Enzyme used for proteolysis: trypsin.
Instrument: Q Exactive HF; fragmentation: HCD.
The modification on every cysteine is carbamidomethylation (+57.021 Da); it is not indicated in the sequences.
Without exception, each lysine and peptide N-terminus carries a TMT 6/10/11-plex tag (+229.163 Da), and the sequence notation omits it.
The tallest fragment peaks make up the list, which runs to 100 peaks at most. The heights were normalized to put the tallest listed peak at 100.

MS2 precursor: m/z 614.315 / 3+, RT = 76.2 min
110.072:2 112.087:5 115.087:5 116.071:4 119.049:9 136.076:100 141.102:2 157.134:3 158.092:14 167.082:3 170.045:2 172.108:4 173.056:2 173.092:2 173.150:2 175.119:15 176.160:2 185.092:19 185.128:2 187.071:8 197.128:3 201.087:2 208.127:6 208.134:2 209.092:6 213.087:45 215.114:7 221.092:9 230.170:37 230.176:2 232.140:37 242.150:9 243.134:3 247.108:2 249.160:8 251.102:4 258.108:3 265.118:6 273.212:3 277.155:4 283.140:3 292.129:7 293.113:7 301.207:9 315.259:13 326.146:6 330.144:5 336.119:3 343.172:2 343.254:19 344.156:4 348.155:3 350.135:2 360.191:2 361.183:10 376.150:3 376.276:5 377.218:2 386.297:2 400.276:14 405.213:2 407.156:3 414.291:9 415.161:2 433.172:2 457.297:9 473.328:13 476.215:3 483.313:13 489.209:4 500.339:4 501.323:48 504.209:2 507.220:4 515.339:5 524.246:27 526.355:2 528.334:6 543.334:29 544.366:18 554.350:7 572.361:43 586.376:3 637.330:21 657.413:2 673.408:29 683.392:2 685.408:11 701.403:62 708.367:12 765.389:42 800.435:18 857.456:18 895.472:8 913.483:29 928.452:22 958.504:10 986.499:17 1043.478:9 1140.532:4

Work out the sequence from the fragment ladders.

The precursor, m/z 614.315 with charge state 3+, has neutral mass 1839.923 Da.

y series, C-terminal residue first, counted from water plus a proton (19.018):
y1 175.119: +156.101 = R
y2 232.140: +57.021 = G
y3 361.183: +129.043 = E
y4 524.246: +163.063 = Y
y5 637.330: +113.084 = L/I
y6 708.367: +71.037 = A
y7 765.389: +57.022 = G
y8 928.452: +163.063 = Y
y9 1043.478: +115.026 = D
y10 1140.532: +97.054 = P
MH+ - last y ion: 700.40 = a stretch that the mass alone does not identify

b ladder from the N-terminus, baseline proton = 1.007:
b1 343.254: +342.247 = L/I with the terminal +229.16
b2 400.276: +57.022 = G
b3 501.323: +101.047 = T
b4 572.361: +71.038 = A
b5 701.403: +129.042 = E
b7 913.483: +212.080 = possibly D + P (order not shown)

The matched peptide is IGTAEPDYGALYEGR, calculated mass 1839.921 Da. Note that the steps do not separate L from I.

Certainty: 0.99
Matched peaks:
immonium R-NH3	112.087
immonium Y	136.076
int AL-CO	157.134
y1-NH3+	158.092
int TA	173.092
y1+	175.119
int PD-CO	185.092
int AL	185.128
int EG	187.071
int AE	201.087
int PD	213.087
y2-NH3+	215.114
int YG	221.092
whole tag	230.170
y2+	232.140
int GAL	242.150
int LY-CO	249.160
int YE-CO	265.118
int LY	277.155
int YGA	292.129
int YE	293.113
a1+	315.259
int DYG	336.119
y3-H2O+	343.172
b1+	343.254
y3-NH3+	344.156
int YEG	350.135
y3+	361.183
int PDY	376.150
b2+	400.276
int YGAL	405.213
int DYGA	407.156
int PDYG	433.172
a3+	473.328
b3-H2O+	483.313
b3+	501.323
int PDYGA	504.209
y4-NH3+	507.220
y4+	524.246
a4+	544.366
b4-H2O+	554.350
b4+	572.361
y5+	637.330
a5+	673.408
b5-H2O+	683.392
b5+	701.403
y6+	708.367
y7+	765.389
b7-H2O+	895.472
b7+	913.483
y8+	928.452
y9+	1043.478
y10+	1140.532